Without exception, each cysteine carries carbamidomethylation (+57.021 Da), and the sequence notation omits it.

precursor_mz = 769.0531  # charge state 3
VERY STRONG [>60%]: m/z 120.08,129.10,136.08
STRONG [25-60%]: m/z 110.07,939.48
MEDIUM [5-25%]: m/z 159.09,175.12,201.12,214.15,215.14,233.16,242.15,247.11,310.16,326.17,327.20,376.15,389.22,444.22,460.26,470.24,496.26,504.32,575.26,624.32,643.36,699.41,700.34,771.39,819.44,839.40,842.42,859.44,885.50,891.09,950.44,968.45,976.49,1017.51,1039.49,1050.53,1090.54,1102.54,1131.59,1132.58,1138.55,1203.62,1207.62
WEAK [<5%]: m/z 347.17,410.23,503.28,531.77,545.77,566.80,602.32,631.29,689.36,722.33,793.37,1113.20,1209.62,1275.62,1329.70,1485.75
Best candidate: IFQALCKDNIYPAFQMFAK
Probability correct: 99%
Runners-up: none in contention
Modified residues: only the fixed ones
Mass error: -2.6 ppm
Explained intensity: 59%
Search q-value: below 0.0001
Taxon: Homo sapiens
Peak assignments: 496.26: y4, 624.32: y5, 771.39: y6, 842.42: y7, 939.48: y8, 470.24: y8^2+, 1102.54: y9, 389.22: b3, 460.26: b4, 976.49: b8, 1090.54: b9, 545.77: b9^2+, 1203.62: b10, 602.32: b10^2+, 129.10: y1-18, 201.12: y2-17, 233.16: a2, 347.17: internal-FQA, 444.22: internal-PAFQ, 575.26: internal-PAFQM, 722.33: internal-PAFQMF, 120.08: imm F, 136.08: imm Y

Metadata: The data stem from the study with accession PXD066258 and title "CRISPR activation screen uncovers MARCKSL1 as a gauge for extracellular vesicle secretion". Sample origin: Homo sapiens. TurboID streptavidin pull-down gel bands; reduction, alkylation, in-gel trypsin digestion. The enzyme used for digestion was trypsin. Fragmentation mode: HCD.